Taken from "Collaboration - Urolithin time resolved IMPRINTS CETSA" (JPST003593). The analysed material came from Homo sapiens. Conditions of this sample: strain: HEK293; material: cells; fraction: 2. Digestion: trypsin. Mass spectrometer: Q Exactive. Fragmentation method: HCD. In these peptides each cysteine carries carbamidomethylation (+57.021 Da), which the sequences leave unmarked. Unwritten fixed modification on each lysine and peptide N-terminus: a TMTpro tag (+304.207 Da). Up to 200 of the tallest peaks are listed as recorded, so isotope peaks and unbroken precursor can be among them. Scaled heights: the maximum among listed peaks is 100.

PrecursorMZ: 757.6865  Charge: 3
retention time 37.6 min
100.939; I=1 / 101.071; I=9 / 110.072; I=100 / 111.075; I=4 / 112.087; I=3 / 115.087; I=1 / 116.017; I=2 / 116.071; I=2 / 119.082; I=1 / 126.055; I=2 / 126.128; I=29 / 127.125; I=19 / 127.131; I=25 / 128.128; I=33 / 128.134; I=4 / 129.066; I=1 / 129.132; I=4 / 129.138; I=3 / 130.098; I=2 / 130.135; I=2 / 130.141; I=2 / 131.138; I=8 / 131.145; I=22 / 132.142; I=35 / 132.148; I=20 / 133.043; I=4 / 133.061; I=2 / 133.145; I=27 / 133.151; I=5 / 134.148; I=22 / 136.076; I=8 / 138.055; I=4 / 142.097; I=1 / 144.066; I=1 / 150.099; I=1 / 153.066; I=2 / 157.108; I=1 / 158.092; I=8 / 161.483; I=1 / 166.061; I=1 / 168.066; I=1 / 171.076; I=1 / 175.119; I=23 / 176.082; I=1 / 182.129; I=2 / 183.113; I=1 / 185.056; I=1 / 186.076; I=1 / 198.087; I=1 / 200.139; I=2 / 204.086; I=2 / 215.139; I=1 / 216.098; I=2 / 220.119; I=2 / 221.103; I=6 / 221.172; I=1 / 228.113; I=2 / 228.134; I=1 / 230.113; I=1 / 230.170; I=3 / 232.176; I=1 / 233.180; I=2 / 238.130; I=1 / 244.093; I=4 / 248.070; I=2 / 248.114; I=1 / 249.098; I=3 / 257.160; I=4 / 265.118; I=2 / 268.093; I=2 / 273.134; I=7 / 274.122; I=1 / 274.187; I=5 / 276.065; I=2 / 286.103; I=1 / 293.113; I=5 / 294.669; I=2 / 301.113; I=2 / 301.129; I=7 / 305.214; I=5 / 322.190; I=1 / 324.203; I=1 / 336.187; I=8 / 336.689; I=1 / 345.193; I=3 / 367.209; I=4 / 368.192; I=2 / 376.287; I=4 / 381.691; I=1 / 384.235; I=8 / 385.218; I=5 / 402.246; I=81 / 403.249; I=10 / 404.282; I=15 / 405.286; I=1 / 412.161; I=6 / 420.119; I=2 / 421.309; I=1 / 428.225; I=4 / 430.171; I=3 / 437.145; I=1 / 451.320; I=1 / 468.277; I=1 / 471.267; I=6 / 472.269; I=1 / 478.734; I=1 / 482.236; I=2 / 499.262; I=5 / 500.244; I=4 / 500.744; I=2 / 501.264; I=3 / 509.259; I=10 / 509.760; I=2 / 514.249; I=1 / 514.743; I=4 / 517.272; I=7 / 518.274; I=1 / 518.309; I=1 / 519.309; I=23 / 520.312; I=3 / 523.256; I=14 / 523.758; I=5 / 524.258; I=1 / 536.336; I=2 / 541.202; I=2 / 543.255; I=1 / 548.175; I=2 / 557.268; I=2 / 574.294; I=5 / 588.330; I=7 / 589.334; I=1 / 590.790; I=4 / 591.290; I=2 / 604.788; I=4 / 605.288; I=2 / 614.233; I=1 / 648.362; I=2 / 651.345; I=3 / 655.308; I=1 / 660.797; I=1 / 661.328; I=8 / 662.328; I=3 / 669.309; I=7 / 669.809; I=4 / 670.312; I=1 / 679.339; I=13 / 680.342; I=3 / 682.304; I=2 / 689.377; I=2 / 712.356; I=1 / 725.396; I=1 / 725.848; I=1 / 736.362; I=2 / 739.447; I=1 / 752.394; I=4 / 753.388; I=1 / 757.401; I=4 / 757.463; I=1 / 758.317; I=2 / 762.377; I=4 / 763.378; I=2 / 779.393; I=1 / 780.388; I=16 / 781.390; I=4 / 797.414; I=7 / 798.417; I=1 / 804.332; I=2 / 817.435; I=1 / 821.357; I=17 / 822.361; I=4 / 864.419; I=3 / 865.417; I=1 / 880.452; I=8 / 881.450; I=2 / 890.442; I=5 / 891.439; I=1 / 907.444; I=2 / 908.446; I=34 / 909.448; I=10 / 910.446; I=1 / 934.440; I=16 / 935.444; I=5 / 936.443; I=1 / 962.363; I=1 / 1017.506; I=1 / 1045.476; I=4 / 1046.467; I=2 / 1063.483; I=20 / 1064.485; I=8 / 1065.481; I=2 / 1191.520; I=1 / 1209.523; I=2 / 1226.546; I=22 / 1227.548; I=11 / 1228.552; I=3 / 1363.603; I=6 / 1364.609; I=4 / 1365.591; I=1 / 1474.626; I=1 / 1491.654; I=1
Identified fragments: y1 (175.12) | y2 (274.19) | y3 (402.25) | y4 (517.27) | y5 (574.29) | y6 (661.33) | y7 (821.36) | y8 (934.44) | y9 (1063.48) | y10 (1226.55) | y11 (1363.60) | y11++ (682.30) | y12 (1491.65) | b1 (404.28) | b2 (519.31) | b3 (679.34) | b4 (780.39) | b5 (908.45) | b6++ (523.26) | b7++ (604.79) | b8++ (669.31) | b9++ (725.85) | y1-H2O (157.11) | y1-NH3 (158.09) | y2-NH3 (257.16) | y3-H2O (384.24) | y3-NH3 (385.22) | y4-H2O (499.26) | y4-NH3 (500.24) | y5-NH3 (557.27) | y7-NH3 (804.33) | y9-H2O (1045.48) | y10-NH3 (1209.52) | y12-NH3 (1474.63) | b4-H2O (762.38) | b5-H2O (890.44) | b6-H2O++ (514.25) | b6-NH3++ (514.74) | b8-NH3++ (660.80) | a1 (376.29) | a3 (651.35) | a4 (752.39) | a5 (880.45) | int QV-CO (200.14) | int N(deam)Q-CO (216.10) | int QV (228.13) | int TQ (230.11) | int N(deam)Q (244.09) | int CS (248.07) | int YE-CO (265.12) | int HY-CO (273.13) | int LC (274.12) | int DC (276.07) | int YE (293.11) | int GN(deam)Q (301.11) | int HY (301.13) | int HYE-H2O (412.16) | int CSGN(deam) (420.12) | int HYE (430.17) | int HYEL (543.26) | imm. Q (101.07) | imm. H (110.07) | imm. R-NH3 (112.09) | imm. C(cam) (133.04) | imm. Y (136.08) | intact tag (305.21) | tag reporter (126.13) | tag reporter (127.13) | tag reporter (127.13) | tag reporter (128.13) | tag reporter (128.13) | tag reporter (129.13) | tag reporter (129.14) | tag reporter (130.14) | tag reporter (130.14) | tag reporter (131.14) | tag reporter (131.15) | tag reporter (132.14) | tag reporter (132.15) | tag reporter (133.15) | tag reporter (133.15) | tag reporter (134.15) | imm. H M+1 (111.08) | y3 M+1 (403.25) | b1 M+1 (405.29) | y4 M+1 (518.27) | b2 M+1 (520.31) | b6++ M+1 (523.76) | b6++ M+2 (524.26) | b7++ M+1 (605.29) | y6 M+1 (662.33) | b8++ M+1 (669.81) | b8++ M+2 (670.31) | b3 M+1 (680.34) | b4-H2O M+1 (763.38) | b4 M+1 (781.39) | y7 M+1 (822.36) | a5 M+1 (881.45) | b5-H2O M+1 (891.44) | b5 M+1 (909.45) | b5 M+2 (910.45) | y8 M+1 (935.44) | y8 M+2 (936.44) | y9 M+1 (1064.49) | y9 M+2 (1065.48) | y10 M+1 (1227.55) | y10 M+2 (1228.55) | y11 M+1 (1364.61)
Sequences that fit:
- VDCTQHYELCSGN(deam)QVR (secure, 99%)
Formula: C87[13C]7H148N26[15N]2O33S2; Theoretical neutral mass: 2270.0381 Da; Precursor error: -0.2 ppm; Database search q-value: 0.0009; Protein: Thioredoxin domain-containing protein 5 (TXNDC5, Q8NBS9); Residues: 245-260; Observed mass: 2270.038 Da